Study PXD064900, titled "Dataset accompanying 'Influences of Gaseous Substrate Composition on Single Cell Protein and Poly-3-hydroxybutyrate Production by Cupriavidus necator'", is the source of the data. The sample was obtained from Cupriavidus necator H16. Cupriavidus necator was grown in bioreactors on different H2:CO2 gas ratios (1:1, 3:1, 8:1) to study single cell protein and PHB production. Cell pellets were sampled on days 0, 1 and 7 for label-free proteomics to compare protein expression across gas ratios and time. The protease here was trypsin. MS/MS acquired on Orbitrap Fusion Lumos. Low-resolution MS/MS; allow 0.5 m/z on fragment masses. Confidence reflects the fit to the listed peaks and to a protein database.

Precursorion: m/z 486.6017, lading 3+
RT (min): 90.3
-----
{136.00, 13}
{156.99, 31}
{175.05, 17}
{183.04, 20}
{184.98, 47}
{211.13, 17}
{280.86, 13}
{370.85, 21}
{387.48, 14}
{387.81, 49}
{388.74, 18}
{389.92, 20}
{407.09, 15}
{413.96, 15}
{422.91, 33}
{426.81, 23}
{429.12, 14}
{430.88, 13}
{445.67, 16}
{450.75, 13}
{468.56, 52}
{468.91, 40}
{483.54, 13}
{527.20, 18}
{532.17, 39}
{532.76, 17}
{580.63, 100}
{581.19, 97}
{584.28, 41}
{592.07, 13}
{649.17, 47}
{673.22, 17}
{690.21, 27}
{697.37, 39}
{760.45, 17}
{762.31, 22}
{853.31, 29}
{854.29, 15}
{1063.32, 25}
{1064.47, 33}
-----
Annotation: 175.05 -> y1; 527.20 -> y4; 690.21 -> y5; 853.31 -> y6; 483.54 -> y7++; 1063.32 -> y8; 532.17 -> y8++; 580.63 -> y9++; 387.81 -> y9+++; 184.98 -> b2; 156.99 -> a2 or y1-H2O; 673.22 -> y5-NH3 or y11++; 136.00 -> immonium Y; 854.29 -> y6 iso1
Possible sequences:
1) LALPPIYYSHQR (0.99)
Modified residues: none | Calculated monoisotopic mass: 1456.7827 Da | Error: +0.4 ppm | Bond coverage: 8 of 11 | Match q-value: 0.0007 | Organism: Cupriavidus necator | Measured neutral mass: 1456.783 Da | Stretches of unproven order: L1-A2, S9-Q11